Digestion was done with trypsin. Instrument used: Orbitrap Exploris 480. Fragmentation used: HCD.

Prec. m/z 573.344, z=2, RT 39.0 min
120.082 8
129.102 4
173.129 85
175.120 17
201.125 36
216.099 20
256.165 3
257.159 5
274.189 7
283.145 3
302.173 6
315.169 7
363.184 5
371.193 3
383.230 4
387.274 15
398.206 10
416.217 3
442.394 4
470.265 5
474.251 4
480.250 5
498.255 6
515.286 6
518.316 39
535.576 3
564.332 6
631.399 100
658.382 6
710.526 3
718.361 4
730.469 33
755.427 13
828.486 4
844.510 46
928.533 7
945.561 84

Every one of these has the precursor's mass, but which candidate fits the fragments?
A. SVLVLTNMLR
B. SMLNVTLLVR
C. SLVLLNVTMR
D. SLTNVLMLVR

Option: D; peptide: SLTNVLMLVR. Matched b and y ions per candidate: 1 for A, 3 for B, 3 for C and 12 for D.

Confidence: 99%
Matched peaks:
173.129 a2
175.120 y1
201.125 b2
216.099 TN internal
274.189 y2
302.173 b3
315.169 TNV internal
387.274 y3
398.206 b4-H2O
416.217 b4
498.255 b5-NH3
515.286 b5
518.316 y4
564.332 parent-H2O^2
631.399 y5
730.469 y6
844.510 y7
928.533 y8-NH3
945.561 y8